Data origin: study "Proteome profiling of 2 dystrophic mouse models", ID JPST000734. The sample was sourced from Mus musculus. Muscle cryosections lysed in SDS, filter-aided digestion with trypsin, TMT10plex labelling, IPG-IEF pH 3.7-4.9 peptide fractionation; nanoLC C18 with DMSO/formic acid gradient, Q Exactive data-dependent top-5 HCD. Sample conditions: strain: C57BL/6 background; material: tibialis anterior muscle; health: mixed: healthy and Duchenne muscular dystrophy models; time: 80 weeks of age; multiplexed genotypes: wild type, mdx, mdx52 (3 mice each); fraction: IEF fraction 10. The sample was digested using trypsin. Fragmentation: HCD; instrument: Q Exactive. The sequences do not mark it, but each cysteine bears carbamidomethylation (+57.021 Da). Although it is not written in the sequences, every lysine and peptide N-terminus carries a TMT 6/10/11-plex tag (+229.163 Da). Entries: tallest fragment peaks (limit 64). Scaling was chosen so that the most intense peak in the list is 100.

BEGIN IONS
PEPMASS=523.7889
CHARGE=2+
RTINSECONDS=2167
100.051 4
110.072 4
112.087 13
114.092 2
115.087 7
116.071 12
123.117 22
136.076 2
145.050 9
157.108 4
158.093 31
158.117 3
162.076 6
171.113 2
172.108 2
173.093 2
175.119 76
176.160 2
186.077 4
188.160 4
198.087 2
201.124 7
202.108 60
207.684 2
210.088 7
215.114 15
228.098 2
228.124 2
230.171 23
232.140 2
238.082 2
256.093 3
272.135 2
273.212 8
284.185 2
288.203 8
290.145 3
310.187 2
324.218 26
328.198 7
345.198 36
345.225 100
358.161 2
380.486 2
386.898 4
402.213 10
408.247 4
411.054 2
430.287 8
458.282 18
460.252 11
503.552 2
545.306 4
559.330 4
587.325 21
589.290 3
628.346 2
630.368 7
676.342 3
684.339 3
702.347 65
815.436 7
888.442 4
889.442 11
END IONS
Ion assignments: 175.119 = y1; 232.140 = y2; 345.225 = y3; 460.252 = y4; 589.290 = y5; 345.198 = b1; 458.282 = b2; 587.325 = b3; 702.347 = b4; 815.436 = b5; 157.108 = y1-H2O; 158.093 = y1-NH3; 215.114 = y2-NH3; 328.198 = y3-NH3; 684.339 = b4-H2O; 430.287 = a2; 559.330 = a3; 171.113 = internal LG; 358.161 = internal LED; 112.087 = Imm-R-NH3; 230.171 = intact tag
Candidate sequences:
- DLEDLGR (confidence 99%)
Matched intensity: 62% | Backbone bonds with an ion: 6 of 6 | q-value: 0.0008 | Source protein: 2-5A-dependent ribonuclease (Rnasel, Q05921) | Location: 518-524 | Residues the ladder does not order: none